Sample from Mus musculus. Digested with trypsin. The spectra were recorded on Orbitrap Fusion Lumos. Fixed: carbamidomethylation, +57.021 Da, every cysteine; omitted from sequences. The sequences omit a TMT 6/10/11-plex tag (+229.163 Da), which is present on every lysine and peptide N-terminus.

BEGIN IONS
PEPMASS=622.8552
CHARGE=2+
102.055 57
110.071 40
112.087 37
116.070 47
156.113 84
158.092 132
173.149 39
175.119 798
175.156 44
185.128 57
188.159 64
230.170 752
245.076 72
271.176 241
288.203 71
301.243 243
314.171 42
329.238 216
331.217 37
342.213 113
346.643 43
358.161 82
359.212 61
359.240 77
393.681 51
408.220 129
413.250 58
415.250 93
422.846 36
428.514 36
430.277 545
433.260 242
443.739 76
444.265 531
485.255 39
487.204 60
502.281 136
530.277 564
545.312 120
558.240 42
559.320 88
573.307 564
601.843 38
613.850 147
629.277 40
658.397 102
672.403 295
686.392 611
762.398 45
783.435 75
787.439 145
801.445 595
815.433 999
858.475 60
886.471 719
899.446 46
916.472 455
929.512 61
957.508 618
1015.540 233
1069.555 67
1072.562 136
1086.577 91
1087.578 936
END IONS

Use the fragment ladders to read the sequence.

From precursor m/z 622.8552 and charge 2+, the neutral mass comes to 1243.696 Da.

y series, C-terminal residue first, counted from water plus a proton (19.018):
y1 175.119: +156.101 = R
y2 288.203: +113.084 = L/I
y3 359.240: +71.037 = A
y4 430.277: +71.037 = A
y5 559.320: +129.043 = E
y6 672.403: +113.083 = L/I
y7 801.445: +129.042 = E
y8 916.472: +115.027 = D
From the end of the y ladder to the whole peptide (MH+): 328.23 = V with the terminal +229.16

b-ion ladder, read starting at the N-terminus, from a single proton (1.007):
b1 329.238: +328.231 = V with the terminal +229.16
b2 444.265: +115.027 = D
b3 573.307: +129.042 = E
b4 686.392: +113.085 = L/I
b5 815.433: +129.041 = E
b6 886.471: +71.038 = A
b7 957.508: +71.037 = A
Interval from the last b ion to the full peptide (MH+ less H2O): 269.18 = a gap, perhaps L/I + R

The matched peptide is VDELEAALR, calculated mass 1243.698 Da. Note that the steps do not separate L from I.

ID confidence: 0.99
Matched peaks: imm E = 102.055; imm R-NH3 = 112.087; y1-NH3 = 158.092; y1 = 175.119; int AL = 185.128; intact tag = 230.170; int DE = 245.076; y2-NH3 = 271.176; y2 = 288.203; a1 = 301.243; int LEA = 314.171; b1 = 329.238; y3-NH3 = 342.213; int DEL = 358.161; y3 = 359.240; y4-NH3 = 413.250; y4 = 430.277; b2 = 444.265; int DELE = 487.204; a3 = 545.312; y5 = 559.320; b3 = 573.307; p-H2O++ = 613.850; a4 = 658.397; y6 = 672.403; b4 = 686.392; y7-H2O = 783.435; a5 = 787.439; y7 = 801.445; b5 = 815.433; a6 = 858.475; b6 = 886.471; y8-NH3 = 899.446; y8 = 916.472; a7 = 929.512; b7 = 957.508